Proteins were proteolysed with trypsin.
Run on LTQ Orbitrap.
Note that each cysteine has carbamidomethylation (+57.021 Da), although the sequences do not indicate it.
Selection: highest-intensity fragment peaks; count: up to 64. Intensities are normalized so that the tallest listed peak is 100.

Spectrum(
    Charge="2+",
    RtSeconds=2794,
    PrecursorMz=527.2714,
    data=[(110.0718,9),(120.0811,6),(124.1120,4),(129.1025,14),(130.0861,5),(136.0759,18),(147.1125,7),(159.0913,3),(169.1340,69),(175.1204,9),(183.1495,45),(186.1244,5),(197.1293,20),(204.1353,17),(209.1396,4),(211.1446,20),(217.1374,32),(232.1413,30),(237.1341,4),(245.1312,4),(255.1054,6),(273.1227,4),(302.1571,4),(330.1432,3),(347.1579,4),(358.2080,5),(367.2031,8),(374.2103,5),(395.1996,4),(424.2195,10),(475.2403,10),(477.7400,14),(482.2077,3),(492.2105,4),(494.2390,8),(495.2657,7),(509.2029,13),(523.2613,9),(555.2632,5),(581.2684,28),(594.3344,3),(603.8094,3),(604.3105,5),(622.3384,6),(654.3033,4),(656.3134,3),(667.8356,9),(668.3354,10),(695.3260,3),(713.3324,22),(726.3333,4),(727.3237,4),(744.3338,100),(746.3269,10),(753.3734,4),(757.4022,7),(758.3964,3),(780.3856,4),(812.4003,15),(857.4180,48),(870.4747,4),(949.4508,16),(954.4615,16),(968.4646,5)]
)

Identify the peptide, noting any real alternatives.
{"VPIYSFDGR": 0.99}

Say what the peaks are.
120.0811 is imm. F, 136.0759 is imm. Y, 169.1340 is a2, 175.1204 is y1, 183.1495 is int(PI-CO), 197.1293 is b2, 211.1446 is int(PI), 232.1413 is y2, 330.1432 is y3-NH3, 374.2103 is int(PIY), 477.7400 is y8 2+, 494.2390 is y4, 581.2684 is y5, 744.3338 is y6, 857.4180 is y7

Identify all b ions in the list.
b2.

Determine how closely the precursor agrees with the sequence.
The calculated value is m/z 527.2718, and the resulting error is -0.8 ppm.

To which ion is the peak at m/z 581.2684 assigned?
Peak at m/z 581.2684, assigned y5: the last 5 residues (SFDGR), charge 1+.

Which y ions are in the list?
y1, y2, y4, y5, y6, y7 and y8.